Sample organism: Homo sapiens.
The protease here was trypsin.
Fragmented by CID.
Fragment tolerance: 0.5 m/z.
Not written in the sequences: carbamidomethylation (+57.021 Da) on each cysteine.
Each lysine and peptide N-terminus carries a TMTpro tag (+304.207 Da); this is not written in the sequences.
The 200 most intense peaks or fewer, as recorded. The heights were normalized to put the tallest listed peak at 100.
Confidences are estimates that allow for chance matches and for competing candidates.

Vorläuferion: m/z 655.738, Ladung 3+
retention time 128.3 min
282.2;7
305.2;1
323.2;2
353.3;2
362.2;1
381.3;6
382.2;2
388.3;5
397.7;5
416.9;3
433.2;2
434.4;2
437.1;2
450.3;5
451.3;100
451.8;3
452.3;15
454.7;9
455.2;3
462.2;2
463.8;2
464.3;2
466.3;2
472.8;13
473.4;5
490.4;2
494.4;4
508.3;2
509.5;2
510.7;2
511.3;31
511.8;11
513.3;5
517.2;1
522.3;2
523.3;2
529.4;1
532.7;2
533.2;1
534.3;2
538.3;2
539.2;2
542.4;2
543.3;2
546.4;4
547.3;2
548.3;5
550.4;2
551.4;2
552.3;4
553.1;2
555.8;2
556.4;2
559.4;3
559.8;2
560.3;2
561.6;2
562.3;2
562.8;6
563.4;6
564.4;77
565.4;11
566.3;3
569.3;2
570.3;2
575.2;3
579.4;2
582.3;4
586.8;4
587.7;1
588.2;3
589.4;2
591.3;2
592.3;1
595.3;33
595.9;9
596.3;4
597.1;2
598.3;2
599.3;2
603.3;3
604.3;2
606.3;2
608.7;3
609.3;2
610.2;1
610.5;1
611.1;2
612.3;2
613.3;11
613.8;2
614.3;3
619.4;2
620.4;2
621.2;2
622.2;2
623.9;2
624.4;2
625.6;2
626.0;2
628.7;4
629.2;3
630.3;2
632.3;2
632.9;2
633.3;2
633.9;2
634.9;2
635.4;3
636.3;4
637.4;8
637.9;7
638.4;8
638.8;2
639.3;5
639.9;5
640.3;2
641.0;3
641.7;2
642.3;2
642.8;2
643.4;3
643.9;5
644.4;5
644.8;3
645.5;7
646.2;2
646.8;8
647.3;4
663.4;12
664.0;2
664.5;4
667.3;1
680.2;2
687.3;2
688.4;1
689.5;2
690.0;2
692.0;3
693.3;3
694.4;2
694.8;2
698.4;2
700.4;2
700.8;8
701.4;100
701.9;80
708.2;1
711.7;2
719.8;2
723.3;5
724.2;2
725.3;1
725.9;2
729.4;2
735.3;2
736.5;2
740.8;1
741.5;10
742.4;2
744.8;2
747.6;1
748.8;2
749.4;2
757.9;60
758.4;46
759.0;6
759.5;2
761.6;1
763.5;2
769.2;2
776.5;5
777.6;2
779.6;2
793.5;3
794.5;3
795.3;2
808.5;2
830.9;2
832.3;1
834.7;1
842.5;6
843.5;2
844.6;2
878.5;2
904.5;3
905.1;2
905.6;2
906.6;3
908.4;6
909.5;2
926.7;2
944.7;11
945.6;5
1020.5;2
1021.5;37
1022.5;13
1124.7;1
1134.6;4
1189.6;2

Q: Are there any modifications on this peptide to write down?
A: Modifications to report: none.

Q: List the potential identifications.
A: AFEAANLPALVLK [99%]

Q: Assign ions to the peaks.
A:
y1: 451.3
y2: 564.4
y3: 663.4
y4: 776.5
y6: 944.7
y6^2: 472.8
b4: 723.3
b5: 794.5
b6: 908.4
b6^2: 454.7
b7: 1021.5
b7^2: 511.3
b9: 1189.6
b9^2: 595.3
b11^2: 701.4
b12^2: 757.9
y2 M+1: 565.4
b4 M+1: 724.2
y4 M+1: 777.6
b6 M+1: 909.5
y6 M+1: 945.6
b7 M+1: 1022.5